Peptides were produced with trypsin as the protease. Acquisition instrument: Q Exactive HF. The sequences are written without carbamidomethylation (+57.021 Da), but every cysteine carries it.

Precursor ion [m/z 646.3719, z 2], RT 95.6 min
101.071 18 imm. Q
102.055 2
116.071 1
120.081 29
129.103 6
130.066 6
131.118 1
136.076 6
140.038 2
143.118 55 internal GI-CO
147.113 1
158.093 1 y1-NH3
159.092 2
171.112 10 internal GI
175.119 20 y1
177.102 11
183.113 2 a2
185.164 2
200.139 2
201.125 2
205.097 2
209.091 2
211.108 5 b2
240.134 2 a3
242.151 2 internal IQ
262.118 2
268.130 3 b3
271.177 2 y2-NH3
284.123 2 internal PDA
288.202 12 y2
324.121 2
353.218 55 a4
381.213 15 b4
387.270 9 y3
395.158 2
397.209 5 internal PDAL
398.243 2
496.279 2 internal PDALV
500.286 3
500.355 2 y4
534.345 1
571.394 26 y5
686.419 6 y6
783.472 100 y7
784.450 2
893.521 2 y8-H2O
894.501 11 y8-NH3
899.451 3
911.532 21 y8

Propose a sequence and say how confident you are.
[-17.0265]-QVGIQPDALVLR (confident, 99%)

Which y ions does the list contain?
y1, y2, y3, y4, y5, y6, y7 and y8.

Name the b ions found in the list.
b2, b3 and b4.